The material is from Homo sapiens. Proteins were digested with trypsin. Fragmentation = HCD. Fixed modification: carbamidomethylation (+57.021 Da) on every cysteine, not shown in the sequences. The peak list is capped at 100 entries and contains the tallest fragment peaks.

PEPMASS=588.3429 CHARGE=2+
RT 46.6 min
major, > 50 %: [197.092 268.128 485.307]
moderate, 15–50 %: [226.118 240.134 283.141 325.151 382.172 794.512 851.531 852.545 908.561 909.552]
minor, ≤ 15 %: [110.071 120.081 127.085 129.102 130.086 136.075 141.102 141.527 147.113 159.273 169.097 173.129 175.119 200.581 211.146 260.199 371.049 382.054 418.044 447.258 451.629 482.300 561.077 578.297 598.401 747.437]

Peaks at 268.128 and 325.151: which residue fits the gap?
gap=57.023; residue=glycine (G); residue mass=57.021

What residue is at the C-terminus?
K, lysine.

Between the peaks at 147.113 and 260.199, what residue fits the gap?
The spacing of 113.086 matches leucine or isoleucine (L/I), whose residue mass is 113.084.

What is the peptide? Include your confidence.
[+42.0106]-GPAGGPVLPQLK
Match probability: 99%

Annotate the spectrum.
y1-H2O 129.102
y1-NH3 130.086
y1 147.113
a2 169.097
b2 197.092
int. LP 211.146
int. PQ 226.118
a3 240.134
y2 260.199
b3 268.128
int. PAGG 283.141
b4 325.151
b5 382.172
y4 485.307
b7 578.297
y5 598.401
y7 794.512
y8 851.531
y9 908.561

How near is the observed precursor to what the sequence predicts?
Compared with the calculated m/z (588.3428), the error amounts to +0.2 ppm.

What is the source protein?
Ras and Rab interactor 1 (RIN1, Q13671), residues 196 to 207.